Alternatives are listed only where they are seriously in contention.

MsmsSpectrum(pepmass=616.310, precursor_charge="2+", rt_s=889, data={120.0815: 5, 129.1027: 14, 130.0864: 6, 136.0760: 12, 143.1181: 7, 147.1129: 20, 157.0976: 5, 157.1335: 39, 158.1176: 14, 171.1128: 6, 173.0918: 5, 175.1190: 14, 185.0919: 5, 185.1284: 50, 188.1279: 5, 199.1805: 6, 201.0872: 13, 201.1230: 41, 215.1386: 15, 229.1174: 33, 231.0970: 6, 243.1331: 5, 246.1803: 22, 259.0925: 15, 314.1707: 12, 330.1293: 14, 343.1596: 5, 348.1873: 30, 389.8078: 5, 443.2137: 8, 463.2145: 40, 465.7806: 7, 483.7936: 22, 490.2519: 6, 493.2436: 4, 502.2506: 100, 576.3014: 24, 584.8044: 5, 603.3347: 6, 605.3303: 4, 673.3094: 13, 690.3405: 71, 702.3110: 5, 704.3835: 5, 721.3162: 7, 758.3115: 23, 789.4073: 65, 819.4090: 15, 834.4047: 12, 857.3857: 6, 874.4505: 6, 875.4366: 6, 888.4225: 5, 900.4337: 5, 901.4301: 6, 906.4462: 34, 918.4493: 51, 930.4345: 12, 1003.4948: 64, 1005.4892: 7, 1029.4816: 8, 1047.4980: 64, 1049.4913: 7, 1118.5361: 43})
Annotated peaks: y7 = 690.3405, y8 = 789.4073, y10 = 1047.4980, y9 = 918.4493, b2 = 185.1284, y11 = 1118.5361, internal EV-CO = 201.1230, y5 = 463.2145, a2 = 157.1335, internal EV = 229.1174, y4 = 348.1873, y6 = 576.3014, y1 = 147.1129, internal EE = 259.0925, y1-H2O = 129.1027, internal AEE = 330.1293, internal AE = 201.0872, y7-NH3 = 673.3094, b3 = 314.1707, b4 = 443.2137, y10-H2O = 1029.4816, y1-NH3 = 130.0864, y9-NH3 = 901.4301, internal EE-CO = 231.0970, y9-H2O = 900.4337, internal AE-CO = 173.0918, internal EVN = 343.1596
Peptide matches:
* LAEEVNLN(deam)GSGK (0.99)
Calculated monoisotopic mass: 1230.6092 Da
Bonds covered: 9 of 11
Order taken from the database: G9-G11

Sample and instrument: The sample analysed here came from Homo sapiens. Sample details: run type: fraction series; strain: HEK293; material: cells; fraction: 05. Fragment ions were generated by HCD.